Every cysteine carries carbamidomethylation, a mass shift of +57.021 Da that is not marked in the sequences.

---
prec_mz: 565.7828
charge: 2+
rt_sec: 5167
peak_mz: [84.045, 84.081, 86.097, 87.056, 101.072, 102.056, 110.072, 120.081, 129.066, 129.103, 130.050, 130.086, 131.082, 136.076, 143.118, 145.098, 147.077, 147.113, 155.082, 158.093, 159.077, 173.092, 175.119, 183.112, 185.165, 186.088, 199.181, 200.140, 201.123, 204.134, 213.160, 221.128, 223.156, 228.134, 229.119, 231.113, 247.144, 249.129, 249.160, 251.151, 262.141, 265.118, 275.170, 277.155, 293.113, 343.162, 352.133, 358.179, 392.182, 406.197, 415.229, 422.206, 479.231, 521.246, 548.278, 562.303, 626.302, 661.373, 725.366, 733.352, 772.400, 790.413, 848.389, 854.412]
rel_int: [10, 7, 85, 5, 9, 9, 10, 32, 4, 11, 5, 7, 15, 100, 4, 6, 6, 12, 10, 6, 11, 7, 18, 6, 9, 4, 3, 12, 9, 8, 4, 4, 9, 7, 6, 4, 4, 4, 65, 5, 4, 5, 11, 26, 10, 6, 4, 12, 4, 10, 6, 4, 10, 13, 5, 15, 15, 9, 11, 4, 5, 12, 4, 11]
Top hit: LYEVFGM(ox)AGK, almost certain
PTMs: oxidation on M7; Cleavages seen: 8 of 9; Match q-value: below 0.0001; From protein: RRM domain-containing protein (sup-46, Q9XVS2); Species: Caenorhabditis elegans; Measured neutral mass: 1129.551 Da
Labelled peaks: y1 147.113, y2 204.134, y3 275.170, y4 422.206, y5 479.231, y6 626.302, y7 725.366, y8 854.412, b2 277.155, b3 406.197, y1-H2O 129.103, y1-NH3 130.086, y5-CH4SO 415.229, y6-CH4SO 562.303, y8-CH4SO 790.413, a2 249.160, AG-CO internal 101.072, AG internal 129.066, EV-CO internal 201.123, EV internal 229.119, VF internal 247.144, YE-CO internal 265.118, YE internal 293.113, FGM(ox) internal 352.133, YEV internal 392.182, imm(E-H2O) 84.045, imm(K-NH3) 84.081, imm(L/I) 86.097, imm(E) 102.056, imm(F) 120.081, imm(Y) 136.076

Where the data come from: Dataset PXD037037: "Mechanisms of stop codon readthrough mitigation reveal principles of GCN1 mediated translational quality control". Species in the dataset: Caenorhabditis elegans and Homo sapiens. Protein cleavage by trypsin. The spectra come from Q Exactive HF, and fragmentation was by HCD.